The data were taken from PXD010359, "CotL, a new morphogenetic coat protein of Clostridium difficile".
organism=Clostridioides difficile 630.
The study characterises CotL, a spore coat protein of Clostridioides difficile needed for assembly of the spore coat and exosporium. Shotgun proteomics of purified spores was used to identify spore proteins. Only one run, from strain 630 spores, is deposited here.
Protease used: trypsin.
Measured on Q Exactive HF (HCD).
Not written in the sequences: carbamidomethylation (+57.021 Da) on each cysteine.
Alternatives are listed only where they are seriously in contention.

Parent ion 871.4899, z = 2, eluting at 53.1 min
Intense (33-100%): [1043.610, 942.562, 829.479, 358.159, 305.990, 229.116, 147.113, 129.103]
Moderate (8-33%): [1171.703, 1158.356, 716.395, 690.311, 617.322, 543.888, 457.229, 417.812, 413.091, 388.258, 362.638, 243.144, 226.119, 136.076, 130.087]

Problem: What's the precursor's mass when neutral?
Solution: It is 1740.965 Da, since (m/z − 1.00728) × 2 gives that value.

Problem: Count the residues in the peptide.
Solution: 16 residues long.

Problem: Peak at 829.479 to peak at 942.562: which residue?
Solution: The gap amounts to 113.083; the matching residue is leucine or isoleucine (L/I) at residue mass 113.084.

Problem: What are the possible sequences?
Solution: LDEVNKTIIVNDGAIK
Reliability: very high

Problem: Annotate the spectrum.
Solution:
147.113,y1
388.258,y4
617.322,y6
716.395,y7
829.479,y8
942.562,y9
1043.610,y10
1171.703,y11
229.116,b2
358.159,b3
457.229,b4
129.103,y1-H2O
130.087,y1-NH3
243.144,int(NK)

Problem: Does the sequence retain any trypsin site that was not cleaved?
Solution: Yes, 1; the enzyme did not cut after K6.

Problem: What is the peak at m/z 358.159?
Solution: m/z 358.159: b3, the first 3 residues (LDE), charge 1+.

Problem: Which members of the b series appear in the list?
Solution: b2, b3 and b4.

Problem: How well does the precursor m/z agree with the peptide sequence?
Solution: Calc. m/z 871.4884, error +1.8 ppm.